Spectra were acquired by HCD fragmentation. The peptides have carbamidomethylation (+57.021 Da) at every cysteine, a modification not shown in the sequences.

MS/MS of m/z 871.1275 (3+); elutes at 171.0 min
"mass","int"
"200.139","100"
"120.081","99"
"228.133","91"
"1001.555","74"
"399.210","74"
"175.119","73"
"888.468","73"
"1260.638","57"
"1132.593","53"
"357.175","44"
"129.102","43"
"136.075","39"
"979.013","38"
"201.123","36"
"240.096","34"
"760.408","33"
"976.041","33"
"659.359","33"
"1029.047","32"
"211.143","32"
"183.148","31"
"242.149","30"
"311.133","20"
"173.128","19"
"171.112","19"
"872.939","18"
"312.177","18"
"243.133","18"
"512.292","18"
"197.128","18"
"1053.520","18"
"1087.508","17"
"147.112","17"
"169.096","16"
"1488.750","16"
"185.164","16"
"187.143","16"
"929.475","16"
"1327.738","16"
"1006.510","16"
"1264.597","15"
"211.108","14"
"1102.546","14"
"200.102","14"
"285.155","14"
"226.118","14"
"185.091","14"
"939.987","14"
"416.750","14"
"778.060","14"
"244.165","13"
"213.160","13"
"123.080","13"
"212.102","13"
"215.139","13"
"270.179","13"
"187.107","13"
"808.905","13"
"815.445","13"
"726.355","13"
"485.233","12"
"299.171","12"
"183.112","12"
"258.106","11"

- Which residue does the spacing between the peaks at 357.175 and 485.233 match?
  The distance between the peaks is 128.058, which fits the residue mass of glutamine (Q), 128.059.

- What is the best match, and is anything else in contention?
  NLEQAVVLEQNLQMLQTFISHR
Estimated confidence: 0.90
Not ruled out: none

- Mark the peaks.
  a2+ (200.139), imm(F) (120.081), b2+ (228.133), y8+ (1001.555), y3+ (399.210), y1+ (175.119), y7+ (888.468), y10+ (1260.638), y9+ (1132.593), b3+ (357.175), y16++ (979.013), internal IS (201.123), internal EQ-H2O (240.096), y6+ (760.408), y5+ (659.359), internal LQ (242.149), internal IS-CO (173.128), internal AV (171.112), y14++ (872.939), y2+ (312.177), internal LE (243.133), y4+ (512.292), internal VL-CO (185.164), y15++ (929.475), b2-NH3+ (211.108), internal QA (200.102), internal VL (213.160), internal LE-CO (215.139), internal AVV (270.179), b4+ (485.233), internal QAV (299.171), internal IS-H2O (183.112), internal EQ (258.106)

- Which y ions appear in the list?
  y1, y2, y3, y4, y5, y6, y7, y8, y9, y10, y14, y15 and y16.